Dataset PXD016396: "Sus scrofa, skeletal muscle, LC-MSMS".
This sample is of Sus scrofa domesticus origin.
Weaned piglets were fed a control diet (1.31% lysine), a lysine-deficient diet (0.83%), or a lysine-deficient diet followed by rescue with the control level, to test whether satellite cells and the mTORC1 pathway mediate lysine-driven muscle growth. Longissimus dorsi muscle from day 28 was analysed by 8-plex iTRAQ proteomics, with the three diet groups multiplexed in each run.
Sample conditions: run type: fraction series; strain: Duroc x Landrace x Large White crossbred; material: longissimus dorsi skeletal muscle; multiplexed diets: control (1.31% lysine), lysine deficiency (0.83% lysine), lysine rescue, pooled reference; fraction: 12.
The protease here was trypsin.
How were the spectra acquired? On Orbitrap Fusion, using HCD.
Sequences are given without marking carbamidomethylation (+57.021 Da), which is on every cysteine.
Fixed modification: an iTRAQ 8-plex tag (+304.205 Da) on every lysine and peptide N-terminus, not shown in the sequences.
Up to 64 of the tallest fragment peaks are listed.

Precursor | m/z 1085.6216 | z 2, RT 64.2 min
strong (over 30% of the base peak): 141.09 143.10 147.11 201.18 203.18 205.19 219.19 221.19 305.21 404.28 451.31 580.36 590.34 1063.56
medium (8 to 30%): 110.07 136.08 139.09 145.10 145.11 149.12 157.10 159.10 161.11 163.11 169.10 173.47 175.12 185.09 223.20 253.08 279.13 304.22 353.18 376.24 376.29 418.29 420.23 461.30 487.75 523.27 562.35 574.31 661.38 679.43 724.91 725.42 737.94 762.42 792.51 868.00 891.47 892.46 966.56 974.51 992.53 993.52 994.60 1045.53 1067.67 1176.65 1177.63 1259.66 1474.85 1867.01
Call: VGEATETALTTLVEK 0.99
Mods: only the fixed ones; Calculated mass: 2169.2354 Da; Mass error: -3.1 ppm; Share of listed intensity explained: 35%; Bonds covered: 13 of 14
Annotation: y1 +K = 451.31 | y2 +E = 580.36 | y3 +V = 679.43 | y4 +L = 792.51 | y6 +TT = 994.60 | b1 +V = 404.28 | b2 +G = 461.30 | b3 +E = 590.34 | b4 +A = 661.38 | b5 +T = 762.42 | b6 +E = 891.47 | b7 +T = 992.53 | b8 +A = 1063.56 | b9 +L = 1176.65 | b7-18 = 974.51 | b8-18 = 1045.53 | b10-18 = 1259.66 | a1 = 376.29 | a3 = 562.35